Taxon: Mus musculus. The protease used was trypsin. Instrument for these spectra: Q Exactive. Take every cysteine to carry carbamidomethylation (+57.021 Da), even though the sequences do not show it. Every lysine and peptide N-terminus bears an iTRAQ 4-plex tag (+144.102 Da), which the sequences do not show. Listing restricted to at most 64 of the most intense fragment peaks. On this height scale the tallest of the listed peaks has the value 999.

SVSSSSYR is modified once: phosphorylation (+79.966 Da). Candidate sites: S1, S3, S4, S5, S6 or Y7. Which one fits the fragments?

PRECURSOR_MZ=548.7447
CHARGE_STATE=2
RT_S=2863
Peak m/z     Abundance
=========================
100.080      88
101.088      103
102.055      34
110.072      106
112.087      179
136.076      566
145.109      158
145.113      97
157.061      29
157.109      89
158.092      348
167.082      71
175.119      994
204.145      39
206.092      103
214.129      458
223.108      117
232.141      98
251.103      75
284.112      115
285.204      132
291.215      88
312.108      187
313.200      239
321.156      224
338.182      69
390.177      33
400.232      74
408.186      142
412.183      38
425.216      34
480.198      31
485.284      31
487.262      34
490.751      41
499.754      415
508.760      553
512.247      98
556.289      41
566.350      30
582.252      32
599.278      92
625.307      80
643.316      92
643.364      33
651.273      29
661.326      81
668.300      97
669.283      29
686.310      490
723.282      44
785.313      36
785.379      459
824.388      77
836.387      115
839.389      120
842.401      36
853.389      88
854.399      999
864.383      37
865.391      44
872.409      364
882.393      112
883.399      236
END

Site = S1; peptide = S[+79.9663]VSSSSYR. b1 at 312.108, y6 at 686.310 and y7 at 785.379 can be matched with the modification on S1, but not with it on S3. b1 at 312.108, y6 at 686.310 and y7 at 785.379: consistent with S1, not with S4. Modification at S1 explains b1 at 312.108, y6 at 686.310 and y7 at 785.379; modification at S5 does not.

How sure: 99%
Peak identities: y1 175.119, imm(Y) 136.076, y6 686.310, y7 785.379, prec-H3PO4^2 499.754, y1-NH3 158.092, b2-H3PO4 313.200, y2-NH3 321.156, b1 312.108, imm(R-NH3) 112.087, intact tag 145.109, y3-NH3 408.186, int(SY-CO) 223.108, a1 284.112, y4 512.247, y6-H2O 668.300, y5 599.278, y1-H2O 157.109, b6-H3PO4 661.326, b7-H3PO4 824.388, int(SY) 251.103, b3-H3PO4 400.232, y2 338.182, b4-H3PO4 487.262, y3 425.216, y5-NH3 582.252, b3-H2O 480.198, y6-NH3 669.283